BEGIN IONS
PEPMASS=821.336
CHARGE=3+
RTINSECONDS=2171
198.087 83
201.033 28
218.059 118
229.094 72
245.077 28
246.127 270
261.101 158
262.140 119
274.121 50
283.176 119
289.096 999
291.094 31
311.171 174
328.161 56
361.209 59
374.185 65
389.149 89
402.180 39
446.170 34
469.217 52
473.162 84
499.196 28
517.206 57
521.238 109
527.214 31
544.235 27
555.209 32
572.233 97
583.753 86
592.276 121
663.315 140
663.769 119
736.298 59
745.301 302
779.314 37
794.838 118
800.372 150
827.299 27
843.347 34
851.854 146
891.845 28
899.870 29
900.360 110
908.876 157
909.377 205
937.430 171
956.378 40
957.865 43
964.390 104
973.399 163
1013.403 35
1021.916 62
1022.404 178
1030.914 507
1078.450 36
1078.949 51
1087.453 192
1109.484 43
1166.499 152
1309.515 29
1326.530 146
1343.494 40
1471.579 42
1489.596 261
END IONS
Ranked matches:
1. AGC(cam)IDENNVYC(cam)GGDHHAAC(cam)VDK (99%)
Modified residues: carbamidomethylation on C3, carbamidomethylation on C11 and carbamidomethylation on C19; Elemental formula: C98H148N32O37S3; Matched intensity: 87%; Bond coverage: 17 of 21; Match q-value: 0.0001; Protein match: High cysteine membrane protein Group 1 (GL50803_0015317, A8BRY1); Species: Giardia intestinalis
Matched peaks: 289.10 = b3, 1030.91 = y18++, 745.30 = y13++, 246.13 = int(C(cam)I-CO), 1489.60 = y13, 909.38 = y16++ isotope, 1087.45 = y19++, 1022.40 = y18-NH3++, 937.43 = y8, 973.40 = b9, 261.10 = a3, 908.88 = y16++, 1166.50 = y11, 800.37 = y7, 1326.53 = y12, 851.85 = y15++, 663.32 = y6, 592.28 = y5, 262.14 = y2, 663.77 = y12++, 218.06 = int(GC(cam)), 794.84 = y14++, 521.24 = y4, 964.39 = y17-H2O++, 389.15 = int(C(cam)ID), 583.75 = y11++, 473.16 = int(DENN), 229.09 = int(NN), 374.19 = a4, 1021.92 = y18-H2O++, 361.21 = y3, 736.30 = y13-H2O++, 517.21 = b5, 328.16 = int(NNV), 469.22 = y8++, 1078.95 = y19-NH3++, 274.12 = int(C(cam)I), 1109.48 = y10, 1471.58 = y13-H2O, 956.38 = b9-NH3, 402.18 = b4, 1078.45 = y19-H2O++, 843.35 = y15-NH3++, 446.17 = int(GC(cam)ID), 1309.52 = y12-NH3, 899.87 = y16-H2O++, 245.08 = int(DE), 499.20 = b5-H2O

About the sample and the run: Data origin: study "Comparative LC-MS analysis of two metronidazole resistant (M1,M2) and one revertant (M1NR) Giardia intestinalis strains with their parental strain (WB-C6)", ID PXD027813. Sample: Giardia lamblia ATCC 50803. Conditions of this sample: material: trophozoite cells; medium: TYI-S-33; strain: WB-C6; genotype: parental, metronidazole sensitive. The proteins had been digested by trypsin. Peptides were fragmented with HCD and the spectra were recorded on Q Exactive Plus.